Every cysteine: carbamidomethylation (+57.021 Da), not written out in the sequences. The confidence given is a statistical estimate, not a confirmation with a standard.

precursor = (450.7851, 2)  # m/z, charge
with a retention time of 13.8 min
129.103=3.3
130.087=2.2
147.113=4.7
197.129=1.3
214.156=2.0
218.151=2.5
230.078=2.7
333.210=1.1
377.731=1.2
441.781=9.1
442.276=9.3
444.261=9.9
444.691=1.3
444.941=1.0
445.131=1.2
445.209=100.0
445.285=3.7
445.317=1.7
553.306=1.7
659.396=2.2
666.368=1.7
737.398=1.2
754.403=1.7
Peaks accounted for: y1 (147.113), y2 (218.151), y6 (659.396), b7++ (377.731), y1-H2O (129.103), y1-NH3 (130.087), b5-NH3 (553.306), b6-NH3 (666.368), b6-H2O++ (333.210), a2 (214.156), precursor-H2O++ (441.781), precursor-NH3++ (442.276)
Leading candidate: QLTRALAK (good, 90%)
Modified residues: none; Formula: C39H73N13O11; Monoisotopic mass: 899.5553 Da; Precursor mass error: +0.4 ppm; Share of listed intensity explained: 25%; Bond coverage: 3 of 7; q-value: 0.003; From protein: Protein YciF (yciF, P21362); Location: 23-30; Order taken from the database: Q1-L2, T3-L6

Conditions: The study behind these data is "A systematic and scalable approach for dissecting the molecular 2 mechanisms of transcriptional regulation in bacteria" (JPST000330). Sampled organism(s): Escherichia coli. The protease here was trypsin. Spectra from LTQ Orbitrap Elite, fragmentation method HCD.